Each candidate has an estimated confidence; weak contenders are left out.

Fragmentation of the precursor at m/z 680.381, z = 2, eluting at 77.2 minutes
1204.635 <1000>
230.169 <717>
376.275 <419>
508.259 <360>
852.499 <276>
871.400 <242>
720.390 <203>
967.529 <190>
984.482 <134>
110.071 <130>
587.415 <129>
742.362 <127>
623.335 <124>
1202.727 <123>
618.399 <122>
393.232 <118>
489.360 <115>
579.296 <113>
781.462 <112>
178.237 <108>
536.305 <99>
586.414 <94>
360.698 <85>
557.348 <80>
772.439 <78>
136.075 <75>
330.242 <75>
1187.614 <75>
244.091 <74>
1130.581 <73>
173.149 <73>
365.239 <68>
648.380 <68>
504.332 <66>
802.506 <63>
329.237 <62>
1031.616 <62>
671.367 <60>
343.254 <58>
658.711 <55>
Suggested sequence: [TMT6plex]-YDAYELK[TMT6plex] [confident]
Chemical formula: C58[13C]8H100N10[15N]2O18
Calculated monoisotopic mass: 1358.7488 Da
Share of listed intensity explained: 52%
Cleavages seen: 6 of 6
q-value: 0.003
Taxon: Felis catus
Observed mass: 1358.747 Da
Order not shown by the fragments: none
Assigned peaks:
230.169 → intact tag
376.275 → y1
508.259 → b2
852.499 → y5
871.400 → b5
967.529 → y6
984.482 → b6
742.362 → b4
618.399 → y3
393.232 → b1
489.360 → y2
579.296 → b3
781.462 → y4
136.075 → Y immonium
365.239 → a1
671.367 → prec-H2O²⁺

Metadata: The sample comes from Felis catus. Conditions of this sample: material: kidney cortex. The proteins were cleaved with trypsin. The data come from Orbitrap Fusion Lumos.